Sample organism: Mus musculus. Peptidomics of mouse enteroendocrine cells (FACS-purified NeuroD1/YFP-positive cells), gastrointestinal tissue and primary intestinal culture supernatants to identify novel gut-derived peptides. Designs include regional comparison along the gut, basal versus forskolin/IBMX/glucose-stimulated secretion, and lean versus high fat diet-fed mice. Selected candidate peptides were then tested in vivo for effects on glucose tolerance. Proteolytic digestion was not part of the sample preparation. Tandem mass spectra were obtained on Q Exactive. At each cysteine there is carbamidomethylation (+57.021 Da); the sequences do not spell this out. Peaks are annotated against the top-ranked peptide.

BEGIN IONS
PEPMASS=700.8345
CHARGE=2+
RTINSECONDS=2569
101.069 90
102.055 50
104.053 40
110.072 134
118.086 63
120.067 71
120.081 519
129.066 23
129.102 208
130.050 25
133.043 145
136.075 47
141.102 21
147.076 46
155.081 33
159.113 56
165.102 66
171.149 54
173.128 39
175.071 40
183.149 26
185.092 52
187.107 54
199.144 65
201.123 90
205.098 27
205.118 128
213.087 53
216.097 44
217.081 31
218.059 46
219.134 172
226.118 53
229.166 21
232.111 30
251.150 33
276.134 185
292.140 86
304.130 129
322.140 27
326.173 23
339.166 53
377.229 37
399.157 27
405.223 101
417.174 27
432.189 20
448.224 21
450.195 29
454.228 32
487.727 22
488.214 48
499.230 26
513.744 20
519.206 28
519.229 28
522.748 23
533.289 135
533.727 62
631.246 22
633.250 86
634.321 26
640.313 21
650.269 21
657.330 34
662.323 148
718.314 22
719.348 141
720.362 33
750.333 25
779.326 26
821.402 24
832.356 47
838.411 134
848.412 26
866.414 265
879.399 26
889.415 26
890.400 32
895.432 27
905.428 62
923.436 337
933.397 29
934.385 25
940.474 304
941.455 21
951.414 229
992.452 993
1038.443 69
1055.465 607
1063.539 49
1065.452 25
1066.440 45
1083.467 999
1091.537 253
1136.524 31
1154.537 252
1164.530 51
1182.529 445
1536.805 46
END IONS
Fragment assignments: y1 +T 120.067 | y2 +V 219.134 | b2 +PG 155.081 | b3 +H 292.140 | b4 +L 405.223 | b5 +Q 533.289 | b6 +E 662.323 | b7 +G 719.348 | b8 +F 866.414 | b9 +G 923.436 | b10 +C 1083.467 | b11 +V 1182.529 | y1-H2O 102.055 | y2-H2O 201.123 | b8-H2O 848.412 | b9-H2O 905.428 | b10-H2O 1065.452 | b10-NH3 1066.440 | b10-NH3^2 533.727 | b11-H2O 1164.530 | a4 377.229 | a10 1055.465 | a11 1154.537 | internal-VV-CO 171.149 | internal-VV 199.144 | internal-GF 205.098 | internal-GC 218.059 | internal-HL 251.150 | imm H 110.072 | imm F 120.081 | imm C(cam) 133.043
Possible peptides:
1) PGHLQEGFGCVVT [0.99]
Mods: only the fixed ones
Elemental formula: C61H93N17O19S
Calculated monoisotopic mass: 1399.6554 Da
Precursor mass error: -0.7 ppm
Intensity explained: 53%
Cleavages seen: 11 of 12
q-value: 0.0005
From protein: SERPINE1 mRNA-binding protein 1 (Serbp1, Q9CY58)
Neutral mass: 1399.654 Da